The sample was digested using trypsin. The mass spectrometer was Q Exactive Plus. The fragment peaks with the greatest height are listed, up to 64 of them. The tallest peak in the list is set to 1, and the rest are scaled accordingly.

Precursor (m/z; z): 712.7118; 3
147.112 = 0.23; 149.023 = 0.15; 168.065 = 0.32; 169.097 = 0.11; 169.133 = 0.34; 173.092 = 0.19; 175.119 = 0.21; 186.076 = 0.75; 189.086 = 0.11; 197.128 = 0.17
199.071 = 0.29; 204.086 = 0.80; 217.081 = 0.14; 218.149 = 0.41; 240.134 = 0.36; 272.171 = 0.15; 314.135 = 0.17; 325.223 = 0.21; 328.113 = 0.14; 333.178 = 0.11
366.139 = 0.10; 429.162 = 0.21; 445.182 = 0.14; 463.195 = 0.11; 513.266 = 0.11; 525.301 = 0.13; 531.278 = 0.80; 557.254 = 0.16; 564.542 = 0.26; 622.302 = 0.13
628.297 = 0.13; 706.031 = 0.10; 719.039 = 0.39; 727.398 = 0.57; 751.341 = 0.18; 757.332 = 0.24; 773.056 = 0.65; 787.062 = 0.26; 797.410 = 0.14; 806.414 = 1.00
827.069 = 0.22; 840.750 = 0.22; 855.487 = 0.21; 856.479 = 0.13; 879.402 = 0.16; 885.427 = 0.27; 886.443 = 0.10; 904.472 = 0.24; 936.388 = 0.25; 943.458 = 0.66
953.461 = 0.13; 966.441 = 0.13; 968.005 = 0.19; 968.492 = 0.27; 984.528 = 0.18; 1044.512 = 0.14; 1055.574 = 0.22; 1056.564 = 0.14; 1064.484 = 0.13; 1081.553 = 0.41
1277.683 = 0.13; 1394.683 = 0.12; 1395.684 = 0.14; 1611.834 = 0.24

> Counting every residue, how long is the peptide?
A total of 20 residues.

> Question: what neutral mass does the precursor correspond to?
2135.114 Da, from (m/z − 1.00728) × 3.

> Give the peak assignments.
* 147.112 = y1
* 173.092 = a2
* 218.149 = y2
* 314.135 = internal PTD
* 325.223 = internal KPV
* 333.178 = y3
* 429.162 = internal PTDD
* 513.266 = y5-18
* 525.301 = b5
* 531.278 = y5
* 557.254 = internal PTDDK
* 628.297 = internal PTDDKA
* 727.398 = y7
* 797.410 = y15-18^2
* 806.414 = y15^2
* 855.487 = y8
* 904.472 = y17^2
* 953.461 = b9
* 984.528 = y9
* 1055.574 = y10
* 1081.553 = b10
* 1395.684 = y13-18
* 1611.834 = y15

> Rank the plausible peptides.
AEKPVPTDDKAEKPVPTDAK [99%]

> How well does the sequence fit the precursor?
The calculated m/z comes out at 712.7109, for an error of +1.2 ppm.